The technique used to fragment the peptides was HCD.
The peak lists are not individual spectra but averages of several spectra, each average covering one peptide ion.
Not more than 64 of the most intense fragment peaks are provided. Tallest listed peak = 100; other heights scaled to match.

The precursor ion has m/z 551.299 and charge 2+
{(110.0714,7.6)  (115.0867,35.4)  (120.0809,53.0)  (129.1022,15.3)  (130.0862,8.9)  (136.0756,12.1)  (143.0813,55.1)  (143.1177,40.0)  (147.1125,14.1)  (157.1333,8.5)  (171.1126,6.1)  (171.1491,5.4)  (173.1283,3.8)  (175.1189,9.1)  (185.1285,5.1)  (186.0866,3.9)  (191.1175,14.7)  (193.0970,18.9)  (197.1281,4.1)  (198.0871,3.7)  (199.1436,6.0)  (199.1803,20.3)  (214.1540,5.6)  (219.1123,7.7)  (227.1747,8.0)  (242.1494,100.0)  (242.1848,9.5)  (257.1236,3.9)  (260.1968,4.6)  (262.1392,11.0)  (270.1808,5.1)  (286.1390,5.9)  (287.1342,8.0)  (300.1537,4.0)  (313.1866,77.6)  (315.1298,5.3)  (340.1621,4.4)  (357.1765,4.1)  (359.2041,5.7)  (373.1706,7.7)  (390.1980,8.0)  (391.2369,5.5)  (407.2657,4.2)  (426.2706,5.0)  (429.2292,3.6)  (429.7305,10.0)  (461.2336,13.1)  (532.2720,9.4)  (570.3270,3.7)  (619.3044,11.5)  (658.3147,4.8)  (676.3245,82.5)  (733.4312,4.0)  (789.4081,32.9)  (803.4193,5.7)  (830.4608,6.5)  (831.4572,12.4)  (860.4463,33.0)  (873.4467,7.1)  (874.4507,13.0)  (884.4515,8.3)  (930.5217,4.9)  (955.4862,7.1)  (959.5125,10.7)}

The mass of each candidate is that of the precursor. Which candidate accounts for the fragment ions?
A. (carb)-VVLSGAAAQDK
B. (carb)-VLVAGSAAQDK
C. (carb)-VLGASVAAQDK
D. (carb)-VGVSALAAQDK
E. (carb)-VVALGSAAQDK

Answer: E

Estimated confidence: high, 99%
Identified fragments:
115.0867  a1+
129.1022  y1-H2O+
130.0862  y1-NH3+
143.0813  b1+
143.1177  VA-CO internal
147.1125  y1+
157.1333  AL-CO internal
171.1126  VA internal
185.1285  AL internal
214.1540  a2+
242.1494  b2+
262.1392  y2+
287.1342  GSAA internal
313.1866  b3+
315.1298  AQD internal
373.1706  y3-NH3+
390.1980  y3+
426.2706  b4+
461.2336  y4+
532.2720  y5+
570.3270  b6+
619.3044  y6+
658.3147  y7-H2O+
676.3245  y7+
789.4081  y8+
860.4463  y9+
955.4862  b10+
959.5125  y10+